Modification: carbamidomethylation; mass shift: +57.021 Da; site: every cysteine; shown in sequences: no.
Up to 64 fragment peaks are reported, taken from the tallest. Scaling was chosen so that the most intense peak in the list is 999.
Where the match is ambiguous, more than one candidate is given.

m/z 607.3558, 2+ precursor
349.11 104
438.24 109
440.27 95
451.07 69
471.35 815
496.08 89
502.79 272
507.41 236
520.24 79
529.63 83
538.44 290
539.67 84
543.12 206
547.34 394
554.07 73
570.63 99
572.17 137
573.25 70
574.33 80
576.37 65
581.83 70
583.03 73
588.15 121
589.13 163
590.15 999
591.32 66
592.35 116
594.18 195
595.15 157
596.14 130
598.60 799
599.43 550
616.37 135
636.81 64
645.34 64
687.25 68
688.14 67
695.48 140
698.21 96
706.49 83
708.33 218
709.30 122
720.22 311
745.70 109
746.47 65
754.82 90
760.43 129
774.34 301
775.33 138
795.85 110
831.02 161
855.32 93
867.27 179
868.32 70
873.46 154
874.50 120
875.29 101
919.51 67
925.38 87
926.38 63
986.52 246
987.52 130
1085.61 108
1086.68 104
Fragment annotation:
m/z 616.37: y5
m/z 687.25: y6
m/z 774.34: y7
m/z 873.46: y8
m/z 986.52: y9
m/z 1085.61: y10
m/z 440.27: b4
m/z 695.48: b7
m/z 598.60: parent-H2O++
m/z 775.33: y7 M+1
m/z 987.52: y9 M+1
Top hit: KVLVSAPAWSR [99%]
Precursor error: -0.7 ppm
Intensity explained: 21%
Bond coverage: 7 of 10
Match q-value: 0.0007

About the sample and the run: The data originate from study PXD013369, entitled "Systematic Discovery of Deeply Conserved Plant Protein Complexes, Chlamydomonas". Biological source: Chlamydomonas reinhardtii. Experimental condition: run type: fraction series; strain: UTEX 2337 (cell wall-less); material: whole cells; extract: nuclear extract (CelLytic PN kit); method: size exclusion fractionation (BioSep-SEC-s4000), Orbitrap Fusion; fraction: 14. Cleaved with trypsin. Low-resolution MS/MS; allow 0.5 m/z on fragment masses.